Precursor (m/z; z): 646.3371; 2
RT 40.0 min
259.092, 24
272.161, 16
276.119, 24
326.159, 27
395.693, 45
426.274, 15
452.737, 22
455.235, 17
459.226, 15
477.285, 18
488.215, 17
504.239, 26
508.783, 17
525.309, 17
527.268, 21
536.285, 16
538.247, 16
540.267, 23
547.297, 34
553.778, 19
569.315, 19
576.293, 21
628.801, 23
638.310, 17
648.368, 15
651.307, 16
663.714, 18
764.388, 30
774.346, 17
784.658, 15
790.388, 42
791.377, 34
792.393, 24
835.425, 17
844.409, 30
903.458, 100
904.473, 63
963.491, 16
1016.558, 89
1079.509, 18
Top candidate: RANYAVDLIQE (confidence 90%)
Molecular formula: C56H90N16O19
Bonds covered: 3 of 10
Order not fixed by the main ion series: R1-A5, V6-D7, Q10-E11
Peak assignments:
259.092: y2-NH3
276.119: y2
395.693: b7 2+
508.783: b9 2+
576.293: b5
790.388: b7
1016.558: b9

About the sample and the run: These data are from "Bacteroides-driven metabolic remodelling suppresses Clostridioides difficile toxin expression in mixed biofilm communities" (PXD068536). Organism: Phocaeicola dorei CL02T00C15. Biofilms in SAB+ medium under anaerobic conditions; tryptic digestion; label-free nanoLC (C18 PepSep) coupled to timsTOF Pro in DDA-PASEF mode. Sample details: strain: CL02T00C15; medium: SAB+ broth. Proteins were proteolysed with trypsin. Source instrument: timsTOF Pro.